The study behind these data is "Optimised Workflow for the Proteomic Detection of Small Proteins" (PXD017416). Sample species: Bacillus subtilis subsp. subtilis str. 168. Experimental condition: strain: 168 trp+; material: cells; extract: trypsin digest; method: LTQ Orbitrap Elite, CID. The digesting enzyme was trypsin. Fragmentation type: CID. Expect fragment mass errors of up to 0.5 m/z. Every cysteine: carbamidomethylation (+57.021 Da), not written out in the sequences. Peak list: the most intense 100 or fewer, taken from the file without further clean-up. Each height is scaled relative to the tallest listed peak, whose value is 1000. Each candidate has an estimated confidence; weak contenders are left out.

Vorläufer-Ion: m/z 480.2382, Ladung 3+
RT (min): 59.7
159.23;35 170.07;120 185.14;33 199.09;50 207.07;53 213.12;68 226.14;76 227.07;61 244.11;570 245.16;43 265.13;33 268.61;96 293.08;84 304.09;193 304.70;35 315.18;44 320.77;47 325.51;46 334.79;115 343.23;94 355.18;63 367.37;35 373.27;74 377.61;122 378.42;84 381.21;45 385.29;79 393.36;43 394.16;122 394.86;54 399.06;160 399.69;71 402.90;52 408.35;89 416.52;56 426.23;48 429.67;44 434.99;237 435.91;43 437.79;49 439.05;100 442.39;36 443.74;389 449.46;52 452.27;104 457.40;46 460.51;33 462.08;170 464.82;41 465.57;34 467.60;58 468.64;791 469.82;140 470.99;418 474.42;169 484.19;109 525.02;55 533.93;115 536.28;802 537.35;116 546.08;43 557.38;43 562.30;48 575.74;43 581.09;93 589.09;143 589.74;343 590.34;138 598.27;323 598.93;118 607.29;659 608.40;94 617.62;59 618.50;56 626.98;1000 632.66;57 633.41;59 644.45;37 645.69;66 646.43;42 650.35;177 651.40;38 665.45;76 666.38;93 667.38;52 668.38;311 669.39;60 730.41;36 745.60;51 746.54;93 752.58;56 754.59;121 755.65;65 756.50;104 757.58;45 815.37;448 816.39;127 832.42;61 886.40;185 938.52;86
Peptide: WGEKPSFAYEPK (99%)
Molecular formula: C69H95N15O19; Mass error: -0.1 ppm; Bond coverage: 5 of 11; Protein match: Serine--tRNA ligase (serS, P37464); Protein positions: 127-138; Order taken from the database: G2-K4, P5-S6, Y9-K12
Peak labels:
y11++: 626.98
y4: 536.28
y5: 607.29
y2 or b2: 244.11
b8-NH3: 886.40
prec-H2O+++: 474.42
y6++: 377.61
y4 13C: 537.35
y9++ or b9++: 533.93
b4-NH3: 484.19
b8++: 452.27
y4++: 268.61
y5 13C: 608.40
b6++: 343.23
y8: 938.52
b7: 832.42